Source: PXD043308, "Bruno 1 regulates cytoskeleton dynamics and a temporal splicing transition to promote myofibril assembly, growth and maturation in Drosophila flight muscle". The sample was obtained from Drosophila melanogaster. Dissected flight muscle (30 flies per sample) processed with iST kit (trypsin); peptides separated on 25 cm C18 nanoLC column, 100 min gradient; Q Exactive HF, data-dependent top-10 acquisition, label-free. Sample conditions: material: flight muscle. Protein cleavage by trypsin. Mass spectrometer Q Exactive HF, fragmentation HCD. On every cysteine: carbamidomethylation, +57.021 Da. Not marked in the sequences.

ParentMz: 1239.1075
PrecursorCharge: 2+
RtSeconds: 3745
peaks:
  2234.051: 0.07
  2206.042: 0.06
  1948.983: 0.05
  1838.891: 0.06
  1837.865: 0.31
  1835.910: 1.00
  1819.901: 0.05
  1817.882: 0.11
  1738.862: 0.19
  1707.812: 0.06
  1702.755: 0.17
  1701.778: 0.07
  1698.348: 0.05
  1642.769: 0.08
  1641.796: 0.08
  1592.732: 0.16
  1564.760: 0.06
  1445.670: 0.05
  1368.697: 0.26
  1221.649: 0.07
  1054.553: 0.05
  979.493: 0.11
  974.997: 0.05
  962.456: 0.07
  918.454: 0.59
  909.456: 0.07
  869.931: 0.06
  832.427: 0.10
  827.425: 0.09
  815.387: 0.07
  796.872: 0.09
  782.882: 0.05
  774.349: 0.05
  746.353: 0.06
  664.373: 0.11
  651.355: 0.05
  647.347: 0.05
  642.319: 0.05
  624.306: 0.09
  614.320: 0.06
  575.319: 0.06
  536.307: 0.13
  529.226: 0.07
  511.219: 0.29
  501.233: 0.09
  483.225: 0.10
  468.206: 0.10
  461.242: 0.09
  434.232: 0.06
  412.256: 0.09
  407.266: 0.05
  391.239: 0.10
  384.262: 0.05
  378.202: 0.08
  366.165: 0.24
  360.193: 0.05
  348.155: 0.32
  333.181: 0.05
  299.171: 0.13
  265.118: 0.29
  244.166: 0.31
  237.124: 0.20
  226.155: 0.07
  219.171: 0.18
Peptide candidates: {"TYTYLPPGTDFRPETSPYFPK": 0.99}
Molecular formula: C118H165N25O34; Calculated monoisotopic mass: 2476.1951 Da; Matched intensity: 63%; Cleavages seen: 12 of 20; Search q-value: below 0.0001; Species: Drosophila melanogaster; Observed mass: 2476.200 Da; Residues the ladder does not order: T1-Y2, G8-D10, R12-S16, P20-K21
Fragment assignments: 244.17 is y_2; 391.24 is y_3; 651.36 is y_5; 1221.65 is y_10; 1368.70 is y_11; 1641.80 is y_14; 1738.86 is y_15; 869.93 is y_15++; 1835.91 is y_16; 918.45 is y_16++; 1948.98 is y_17; 975.00 is y_17++; 265.12 is b_2; 366.17 is b_3; 529.23 is b_4; 642.32 is b_5; 962.46 is b_17++; 2234.05 is b_19; 226.16 is y_2-H2O; 1817.88 is y_16-H2O; 909.46 is y_16-H2O++; 348.16 is b_3-H2O; 511.22 is b_4-H2O; 624.31 is b_5-H2O; 746.35 is b_13-H2O++; 237.12 is a_2; 501.23 is a_4; 614.32 is a_5; 2206.04 is a_19; 360.19 is int. TYL-H2O; 378.20 is int. TYL